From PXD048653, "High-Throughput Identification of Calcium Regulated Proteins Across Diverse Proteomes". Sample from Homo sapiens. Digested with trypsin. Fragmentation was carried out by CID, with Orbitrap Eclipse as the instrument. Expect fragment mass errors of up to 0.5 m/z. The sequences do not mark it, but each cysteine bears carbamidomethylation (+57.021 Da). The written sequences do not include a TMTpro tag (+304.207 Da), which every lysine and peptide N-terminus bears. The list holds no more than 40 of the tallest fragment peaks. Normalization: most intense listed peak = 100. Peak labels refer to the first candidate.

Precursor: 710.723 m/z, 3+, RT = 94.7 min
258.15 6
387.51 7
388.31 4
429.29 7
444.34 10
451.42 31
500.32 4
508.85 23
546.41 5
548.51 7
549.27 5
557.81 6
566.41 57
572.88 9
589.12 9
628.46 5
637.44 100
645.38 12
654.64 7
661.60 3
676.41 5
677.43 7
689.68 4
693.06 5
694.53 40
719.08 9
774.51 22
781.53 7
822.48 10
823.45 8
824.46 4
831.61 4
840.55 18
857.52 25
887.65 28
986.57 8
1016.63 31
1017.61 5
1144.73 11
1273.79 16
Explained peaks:
* 429.29 = y4²⁺
* 444.34 = b5²⁺
* 451.42 = y1
* 508.85 = b6²⁺
* 546.41 = b2
* 548.51 = y2-H2O
* 557.81 = y6²⁺
* 566.41 = y2
* 572.88 = b7²⁺
* 637.44 = b8²⁺
* 645.38 = b3
* 676.41 = y3-H2O
* 677.43 = y3-NH3
* 694.53 = y3
* 719.08 = b9²⁺
* 774.51 = b4
* 831.61 = b11-H2O²⁺
* 840.55 = b11²⁺ or y4-NH3
* 857.52 = y4
* 887.65 = b5
* 986.57 = y5
* 1016.63 = b6
* 1017.61 = b6 13C
* 1144.73 = b7
* 1273.79 = b8
Possible peptides:
* LQVELEQEYQDK 99%
Molecular formula: C82[13C]14H154N18[15N]4O31
Theoretical neutral mass: 2129.1501 Da
Backbone bonds with an ion: 10 of 11
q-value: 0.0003
Order not shown by the fragments: L1-Q2